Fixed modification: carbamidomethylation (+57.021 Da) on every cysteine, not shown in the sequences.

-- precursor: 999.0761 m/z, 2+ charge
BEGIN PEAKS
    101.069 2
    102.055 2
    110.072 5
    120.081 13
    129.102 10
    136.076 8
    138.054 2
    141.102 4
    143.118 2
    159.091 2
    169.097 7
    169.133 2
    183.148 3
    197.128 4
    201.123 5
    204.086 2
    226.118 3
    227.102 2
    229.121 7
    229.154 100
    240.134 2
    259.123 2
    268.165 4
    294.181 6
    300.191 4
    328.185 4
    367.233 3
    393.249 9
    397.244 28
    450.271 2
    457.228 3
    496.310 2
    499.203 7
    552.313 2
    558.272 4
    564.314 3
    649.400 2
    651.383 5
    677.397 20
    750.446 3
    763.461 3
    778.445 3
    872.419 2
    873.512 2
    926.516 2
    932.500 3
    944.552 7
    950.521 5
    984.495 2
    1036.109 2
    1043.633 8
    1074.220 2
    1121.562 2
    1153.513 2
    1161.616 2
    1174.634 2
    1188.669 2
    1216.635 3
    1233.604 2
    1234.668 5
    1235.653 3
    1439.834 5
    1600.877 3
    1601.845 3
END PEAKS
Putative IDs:
#1 DLVETPPVVGNLPVAVPAPL	90%
Formula: C93H153N21O27 | Theoretical neutral mass: 1996.1245 Da | Error: +6.6 ppm | Matched intensity: 62% | Bonds covered: 11 of 19 | Organism: Mus musculus | Precursor neutral mass: 1996.138 Da | Order not shown by the fragments: D1-L2, P6-V9, G10-N11, P13-A15, P19-L20
Assignments:
229.154 → y2
397.244 → y4
393.249 → int(PPVV)
229.121 → b2
169.097 → int(PA)
294.181 → int(PPV)
1439.834 → y15
950.521 → b9
201.123 → a2
1234.668 → b12
558.272 → b5
328.185 → b3
141.102 → int(PA-CO)
300.191 → y3
268.165 → int(PVA)
197.128 → int(PV)
763.461 → y8
932.500 → b9-H2O
1216.635 → b12-H2O
564.314 → int(PPVVGN)
367.233 → int(PVAV)
1600.877 → b16
457.228 → b4
169.133 → int(PV-CO)
496.310 → y5
450.271 → int(PPVVG)
102.055 → Imm-E
1121.562 → b11

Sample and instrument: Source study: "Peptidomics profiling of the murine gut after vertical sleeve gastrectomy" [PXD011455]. Taxonomy: Mus musculus. Sample conditions: extract: 80% acetonitrile supernatant, HLB solid phase extraction, reduced and alkylated peptides. Data were acquired on peptides that had not been treated with a protease. What were the spectra measured on? Q Exactive.